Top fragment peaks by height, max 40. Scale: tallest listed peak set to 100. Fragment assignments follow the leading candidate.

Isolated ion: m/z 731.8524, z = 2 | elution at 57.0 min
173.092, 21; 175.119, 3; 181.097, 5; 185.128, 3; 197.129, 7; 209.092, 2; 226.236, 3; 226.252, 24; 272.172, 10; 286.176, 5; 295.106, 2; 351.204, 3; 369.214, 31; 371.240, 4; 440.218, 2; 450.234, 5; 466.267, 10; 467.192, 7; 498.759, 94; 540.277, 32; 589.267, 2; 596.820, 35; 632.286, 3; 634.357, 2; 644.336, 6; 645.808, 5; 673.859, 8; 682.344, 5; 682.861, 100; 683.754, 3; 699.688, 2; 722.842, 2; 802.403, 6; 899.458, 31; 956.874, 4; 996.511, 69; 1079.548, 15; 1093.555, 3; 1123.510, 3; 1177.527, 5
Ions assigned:
ion	m/z
y1 +R	175.119
y2 +P	272.172
y3 +V	371.240
y6 +GSE	644.336
y8 +AS	802.403
y9 +P	899.458
y9^2	450.234
y10 +P	996.511
y10^2	498.759
y11 +T[Phospho]	1177.527
y11^2	589.267
y12^2 +L	645.808
b2 +TA	173.092
b3 +L	286.176
b4 +T[Phospho]	467.192
y11-H3PO4	1079.548
y11-H3PO4^2	540.277
y12-H3PO4^2	596.820
b4-H3PO4	369.214
b5-H3PO4	466.267
b7-H3PO4	634.357
b12-H3PO4	1093.555
p-H3PO4^2	682.861
p-H2O^2	722.842
int. AL	185.128
int. VP	197.129
int. LT[Phospho]	295.106
Proposed sequence: TALT[Phospho]PPASGSEVPR (prob. 99%)
Mods: phosphorylation on T4 | Bond coverage: 9 of 13 | Order not shown by the fragments: T1-A2, A7-S8, G9-E11

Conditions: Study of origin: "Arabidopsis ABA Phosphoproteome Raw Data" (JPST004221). Taxon: Arabidopsis thaliana. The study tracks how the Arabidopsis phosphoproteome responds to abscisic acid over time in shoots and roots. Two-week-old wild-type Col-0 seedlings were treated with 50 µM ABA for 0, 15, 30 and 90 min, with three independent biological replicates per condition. Sample conditions: strain: Col-0; genotype: wild type; material: root; treatment: abscisic acid (ABA); dose: 50 µM; time: 0 min; extract: phosphopeptide enrichment (HAMMOC). Peptides were produced with trypsin as the protease. Run on Q Exactive, fragmented with HCD.